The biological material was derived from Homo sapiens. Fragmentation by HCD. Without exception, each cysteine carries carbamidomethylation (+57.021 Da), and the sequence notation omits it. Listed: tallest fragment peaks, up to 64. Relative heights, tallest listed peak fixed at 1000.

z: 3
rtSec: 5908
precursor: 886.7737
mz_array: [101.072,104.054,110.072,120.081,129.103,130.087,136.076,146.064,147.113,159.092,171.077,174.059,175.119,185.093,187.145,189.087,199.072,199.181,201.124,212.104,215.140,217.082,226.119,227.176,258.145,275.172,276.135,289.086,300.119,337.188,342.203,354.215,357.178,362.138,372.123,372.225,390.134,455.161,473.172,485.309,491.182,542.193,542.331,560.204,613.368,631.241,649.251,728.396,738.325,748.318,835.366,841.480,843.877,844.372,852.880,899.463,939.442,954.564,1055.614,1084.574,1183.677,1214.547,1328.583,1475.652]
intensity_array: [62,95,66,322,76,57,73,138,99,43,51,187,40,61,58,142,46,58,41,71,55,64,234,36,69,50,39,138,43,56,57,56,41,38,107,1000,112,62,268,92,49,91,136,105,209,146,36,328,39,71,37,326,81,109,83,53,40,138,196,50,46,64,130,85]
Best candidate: [+42.0106]-MDTTSAVIHSENFQTLLDAGLPQK
Confidence in the match: very strong
Modifications: acetylation on the N-terminus
Theoretical neutral mass: 2657.3007 Da
Explained intensity: 91%
Bonds covered: 20 of 23
Organism: Homo sapiens
Residues whose order the peaks leave open: S5-A6, H9-E11
Annotation:
y3+	372.225
y7+	728.396
y8+	841.480
Imm-F	120.081
b4-H2O+	473.172
int. PQ	226.119
y6+	613.368
y10+	1055.614
b1+	174.059
b6-H2O+	631.241
int. TS	189.087
b2+	289.086
y9+	954.564
a1+	146.064
y5+	542.331
b12+	1328.583
b3+	390.134
b15-NH3++	844.372
b3-H2O+	372.123
b5-H2O+	560.204
y1+	147.113
Imm-M	104.054
y4+	485.309
b13+	1475.652
b15++	852.880
b15-H2O++	843.877
y1-H2O+	129.103
b7+	748.318
y2-NH3+	258.145
Imm-H	110.072
b11+	1214.547
int. DT	217.082
Imm-Q	101.072
int. TL-CO	187.145
int. LL-CO	199.181
y1-NH3+	130.087
int. LLD	342.203
y3-H2O+	354.215
int. TL	215.140
y16++	899.463
int. TS-H2O	171.077
y2+	275.172
y20++	1084.574
b4+	491.182
y11+	1183.677
int. DT-H2O	199.072
int. LDAG	357.178
int. FQ	276.135
b13++	738.325
a3+	362.138
int. LL	227.176
b6+	649.251